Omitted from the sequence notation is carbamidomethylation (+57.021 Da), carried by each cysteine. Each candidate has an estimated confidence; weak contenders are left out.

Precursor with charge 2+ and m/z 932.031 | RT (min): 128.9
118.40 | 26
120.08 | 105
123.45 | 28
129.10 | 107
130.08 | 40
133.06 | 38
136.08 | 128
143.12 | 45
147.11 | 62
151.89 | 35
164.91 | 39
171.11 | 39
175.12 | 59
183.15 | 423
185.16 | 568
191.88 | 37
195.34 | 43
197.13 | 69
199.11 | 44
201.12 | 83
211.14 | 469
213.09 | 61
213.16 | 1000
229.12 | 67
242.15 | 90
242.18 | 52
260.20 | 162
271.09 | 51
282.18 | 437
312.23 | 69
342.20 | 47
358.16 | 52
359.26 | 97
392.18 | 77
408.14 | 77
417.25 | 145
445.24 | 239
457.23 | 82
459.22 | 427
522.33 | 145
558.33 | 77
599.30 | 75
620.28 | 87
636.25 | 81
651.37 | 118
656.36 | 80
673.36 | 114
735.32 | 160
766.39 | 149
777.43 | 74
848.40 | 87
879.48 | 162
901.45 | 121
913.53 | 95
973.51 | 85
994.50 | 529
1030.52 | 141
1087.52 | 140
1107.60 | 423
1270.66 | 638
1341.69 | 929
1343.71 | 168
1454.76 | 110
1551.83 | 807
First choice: VLVPLAYIDLDEYVLK - 65% / VIVPLAYIDLDEYVLK - 35%
Neutral mass: 1862.047 Da
Matched peaks for the first candidate: b_2 at 213.16; y_11 at 1341.69; y_13 at 1551.83; y_10 at 1270.66; a_2 at 185.16; y_8 at 994.50; int. PL at 211.14; int. PLA at 282.18; y_9 at 1107.60; int. PL-CO at 183.15; int. PLAY at 445.24; y_2 at 260.20; y_7 at 879.48; y_6 at 766.39; y_4 at 522.33; Y immonium at 136.08; y_5 at 651.37; y_12 at 1454.76; y_1-H2O at 129.10; y_3 at 359.26; int. ID-CO at 201.12; int. IDLD at 457.23; int. DEY at 408.14; int. PLAYI at 558.33; int. YID at 392.18; int. VP at 197.13; b_3 at 312.23; int. ID at 229.12; y_1 at 147.11; y_2-H2O at 242.18; int. LDE at 358.16; int. IDL at 342.20; y_1-NH3 at 130.08

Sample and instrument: The sample originates from Staphylococcus aureus. The study asks how Staphylococcus aureus maintains population fitness in stationary phase after growth with excess glucose, proposing that acetate-induced protein damage triggers ClpXP-dependent cell death by degrading antioxidant capacity. Proteomes of a clpP mutant and wild type were compared in stationary phase, with three biological replicates per group. 100 µg protein reduced (DTT), alkylated (iodoacetamide), trypsin digested, C18 cleaned; 500 ng on 50 cm PepMap C18 nanoLC, 155 min gradient; Orbitrap Fusion Lumos DDA, HCD, MS1 120k, MS2 30k. The digestion used trypsin. Acquisition instrument: Orbitrap Fusion Lumos.